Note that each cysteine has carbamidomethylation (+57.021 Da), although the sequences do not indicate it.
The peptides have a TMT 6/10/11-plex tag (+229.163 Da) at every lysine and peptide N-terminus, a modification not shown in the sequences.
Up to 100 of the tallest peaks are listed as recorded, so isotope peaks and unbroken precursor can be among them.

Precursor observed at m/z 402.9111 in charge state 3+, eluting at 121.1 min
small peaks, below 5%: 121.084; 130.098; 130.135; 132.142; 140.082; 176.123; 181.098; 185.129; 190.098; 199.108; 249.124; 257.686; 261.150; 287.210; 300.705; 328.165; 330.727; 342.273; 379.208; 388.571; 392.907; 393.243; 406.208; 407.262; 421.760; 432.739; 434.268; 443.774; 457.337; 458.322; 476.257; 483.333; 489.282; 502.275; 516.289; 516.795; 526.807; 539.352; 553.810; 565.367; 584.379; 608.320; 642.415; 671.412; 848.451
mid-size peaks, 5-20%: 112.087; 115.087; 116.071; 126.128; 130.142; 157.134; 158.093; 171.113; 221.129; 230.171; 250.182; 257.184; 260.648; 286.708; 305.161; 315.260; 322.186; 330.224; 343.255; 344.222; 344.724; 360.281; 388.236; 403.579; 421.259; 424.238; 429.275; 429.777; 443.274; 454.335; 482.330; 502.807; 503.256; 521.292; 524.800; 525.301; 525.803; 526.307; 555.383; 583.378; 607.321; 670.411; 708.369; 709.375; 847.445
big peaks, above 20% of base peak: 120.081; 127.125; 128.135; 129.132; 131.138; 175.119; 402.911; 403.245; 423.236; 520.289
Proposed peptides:
1. IRTSPTFR - 99%
Calculated monoisotopic mass: 1205.7083 Da
Precursor mass error: +2.6 ppm
Explained intensity: 74%
Cleavages seen: 7 of 7
Protein's organism: Mus musculus
Precursor neutral mass: 1205.711 Da
Peak identities:
tag reporter	131.138
immonium F	120.081
y4	520.289
y1	175.119
p^3+	402.911
tag reporter	127.125
y3	423.236
tag reporter	128.135
tag reporter	129.132
p^3+ isotope	403.245
b2-NH3	482.330
tag reporter	130.142
intact tag	230.171
b4^2+	344.222
b1	343.255
immonium R-NH3	112.087
y5	607.321
y4 isotope	521.292
y1-NH3	158.093
y6	708.369
y2-NH3	305.161
y2	322.186
b6^2+	443.274
b3-NH3	583.378
tag reporter	126.128
a1	315.260
y4^2+	260.648
p^3+ 2nd isotope	403.579
b2^2+	250.182
b4-NH3	670.411
y7-NH3	847.445
y3 isotope	424.238
int. PT-CO	171.113
int. TF-CO	221.129
b4^2+ isotope	344.724
y6 isotope	709.375
immonium F isotope	121.084
int. PT	199.108
b2-NH3 isotope	483.333
y3-NH3	406.208
y5 isotope	608.320
int. PT-H2O	181.098
y7-NH3 isotope	848.451
tag reporter isotope	132.142
b6^2+ isotope	443.774
b6-H2O^2+	434.268
y4-H2O	502.275
int. TF	249.124
b4-NH3 isotope	671.412
b3-NH3 isotope	584.379
y4^2+ isotope	261.150
y7^2+	432.739
y1 isotope	176.123
b3^2+	300.705
tag reporter	130.135

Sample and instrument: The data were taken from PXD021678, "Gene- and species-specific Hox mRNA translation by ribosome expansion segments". The sample comes from Mus musculus. Recorded for this sample: strain: C3H/10T1/2; material: cell lysate; extract: 4xS1m aptamer RNA pulldown, RNase A eluate. Protein digestion was performed with trypsin. Acquisition: HCD on LTQ Orbitrap Elite.